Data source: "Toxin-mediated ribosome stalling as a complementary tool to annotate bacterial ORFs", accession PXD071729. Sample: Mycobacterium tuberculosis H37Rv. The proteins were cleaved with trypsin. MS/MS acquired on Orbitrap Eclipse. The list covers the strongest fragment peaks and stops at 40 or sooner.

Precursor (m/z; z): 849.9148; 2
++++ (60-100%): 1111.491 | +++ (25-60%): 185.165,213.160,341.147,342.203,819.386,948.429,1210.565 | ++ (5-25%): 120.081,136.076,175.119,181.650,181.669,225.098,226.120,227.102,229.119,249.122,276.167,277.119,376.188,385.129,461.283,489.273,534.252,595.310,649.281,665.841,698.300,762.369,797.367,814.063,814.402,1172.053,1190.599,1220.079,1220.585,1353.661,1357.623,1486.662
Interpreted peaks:
175.119 y1 +R
276.167 y2 +T
534.252 y4 +EE
649.281 y5 +D
762.369 y6 +I
819.386 y7 +G
948.429 y8 +E
1111.491 y9 +Y
1210.565 y10 +V
1357.623 y11 +F
1486.662 y12 +E
213.160 b2 +LV
342.203 b3 +E
489.273 b4 +F
185.165 a2
229.119 int. VE
249.122 int. EF-CO
277.119 int. EF
376.188 int. VEF
120.081 immonium F
136.076 immonium Y
Peptide call: LVEFVYEGIDEETR - high, 99%
Mods: none; Error: +0.1 ppm; Explained intensity: 70%; Cleavages seen: 11 of 13; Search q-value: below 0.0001; Protein: Oxygen sensor histidine kinase response regulator DosT (dosT, P9WGK1); Order not shown by the fragments: L1-V2